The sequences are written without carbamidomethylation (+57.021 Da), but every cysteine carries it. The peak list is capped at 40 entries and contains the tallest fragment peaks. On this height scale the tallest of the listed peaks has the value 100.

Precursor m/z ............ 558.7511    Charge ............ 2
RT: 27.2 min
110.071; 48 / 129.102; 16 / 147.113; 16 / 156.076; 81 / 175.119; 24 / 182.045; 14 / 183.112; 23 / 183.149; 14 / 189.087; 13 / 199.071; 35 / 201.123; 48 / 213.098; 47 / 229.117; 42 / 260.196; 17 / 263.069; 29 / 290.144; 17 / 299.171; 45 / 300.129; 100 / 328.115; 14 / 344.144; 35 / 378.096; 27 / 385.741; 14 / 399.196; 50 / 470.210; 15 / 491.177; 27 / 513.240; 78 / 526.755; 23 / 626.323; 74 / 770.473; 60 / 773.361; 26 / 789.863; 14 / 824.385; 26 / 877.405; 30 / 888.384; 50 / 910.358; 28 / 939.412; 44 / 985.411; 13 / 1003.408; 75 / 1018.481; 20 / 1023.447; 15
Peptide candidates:
1. IDDM(+15.99)LNVSGH - almost certain
Mods: oxidation on M4; Elemental formula: C45H73N13O18S; Theoretical neutral mass: 1115.4917 Da; Bond coverage: 9 of 9; Measured neutral mass: 1115.488 Da; Residues whose order the peaks leave open: none
Peak assignments:
110.071; 48 (imm H) / 129.102; 16 (unknown) / 147.113; 16 (unknown) / 156.076; 81 (y1) / 175.119; 24 (unknown) / 182.045; 14 (unknown) / 183.112; 23 (unknown) / 183.149; 14 (unknown) / 189.087; 13 (unknown) / 199.071; 35 (unknown) / 201.123; 48 (a2) / 213.098; 47 (y2) / 229.117; 42 (b2) / 260.196; 17 (unknown) / 263.069; 29 (internal DM(+15.99)) / 290.144; 17 (unknown) / 299.171; 45 (unknown) / 300.129; 100 (y3) / 328.115; 14 (unknown) / 344.144; 35 (b3) / 378.096; 27 (internal DDM(+15.99)) / 385.741; 14 (unknown) / 399.196; 50 (y4) / 470.210; 15 (unknown) / 491.177; 27 (b4) / 513.240; 78 (y5) / 526.755; 23 (p-CH4SO 2+) / 626.323; 74 (y6) / 770.473; 60 (unknown) / 773.361; 26 (y7) / 789.863; 14 (unknown) / 824.385; 26 (y8-CH4SO) / 877.405; 30 (unknown) / 888.384; 50 (y8) / 910.358; 28 (unknown) / 939.412; 44 (y9-CH4SO) / 985.411; 13 (unknown) / 1003.408; 75 (y9) / 1018.481; 20 (unknown) / 1023.447; 15 (unknown)

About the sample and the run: Source species: Homo sapiens. MS2 fragmentation method: HCD.